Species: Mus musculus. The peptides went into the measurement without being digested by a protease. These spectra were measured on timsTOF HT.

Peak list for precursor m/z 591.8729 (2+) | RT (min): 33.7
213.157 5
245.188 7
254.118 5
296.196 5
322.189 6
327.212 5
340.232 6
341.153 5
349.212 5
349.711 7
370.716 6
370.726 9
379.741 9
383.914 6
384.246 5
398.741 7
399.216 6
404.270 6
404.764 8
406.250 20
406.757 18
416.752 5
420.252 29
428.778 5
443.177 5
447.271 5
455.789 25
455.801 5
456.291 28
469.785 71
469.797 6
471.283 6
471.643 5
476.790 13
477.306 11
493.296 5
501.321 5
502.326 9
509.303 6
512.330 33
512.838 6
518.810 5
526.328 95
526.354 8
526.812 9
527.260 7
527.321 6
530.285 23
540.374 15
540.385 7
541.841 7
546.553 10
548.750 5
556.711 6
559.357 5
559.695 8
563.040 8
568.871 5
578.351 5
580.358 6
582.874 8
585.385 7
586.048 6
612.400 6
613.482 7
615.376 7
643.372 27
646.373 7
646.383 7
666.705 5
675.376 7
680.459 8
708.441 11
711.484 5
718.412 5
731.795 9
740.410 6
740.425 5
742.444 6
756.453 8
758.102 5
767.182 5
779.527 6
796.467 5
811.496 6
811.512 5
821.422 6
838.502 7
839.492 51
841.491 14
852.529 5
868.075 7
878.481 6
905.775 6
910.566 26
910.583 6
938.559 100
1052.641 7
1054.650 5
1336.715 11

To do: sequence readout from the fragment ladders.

At charge 2+, a precursor m/z of 591.8729 gives a neutral mass of 1181.731 Da.

Reading from the N-terminal end, the b series starts at a proton (1.007):
b ion 530.285: +529.278 = a stretch that the mass alone does not identify
b ion 643.372: +113.087 = L/I
b ion 740.425: +97.053 = P
b ion 839.492: +99.067 = V
b ion 938.559: +99.067 = V
Step from the final b ion to the whole peptide (MH+ - H2O): 226.17 = possibly L/I + L/I

Result: {529.278}LPVV{226.17}, incomplete where a mass is shown. Leu and Ile weigh the same, so both are written L.

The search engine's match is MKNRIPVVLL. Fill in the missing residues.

MKNR accounts for the 529.278 gap (calc. 529.279).
LL accounts for the 226.17 gap (calc. 226.168).
Its calculated mass is 1181.732 Da, and the precursor gives 1181.731.

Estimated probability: 99%
Annotation: y2 245.188, PVV internal 296.196, b5++ 322.189, b6++ 370.716, b7++ 420.252, b8++ 469.785, KNRI internal 512.330, b9++ 526.328, y9++ 526.354, b4 530.285, y5 540.374, p-H2O++ 582.874, a5 615.376, b5 643.372, b6 740.425, a7 811.496, b7 839.492, a8 910.566, b8 938.559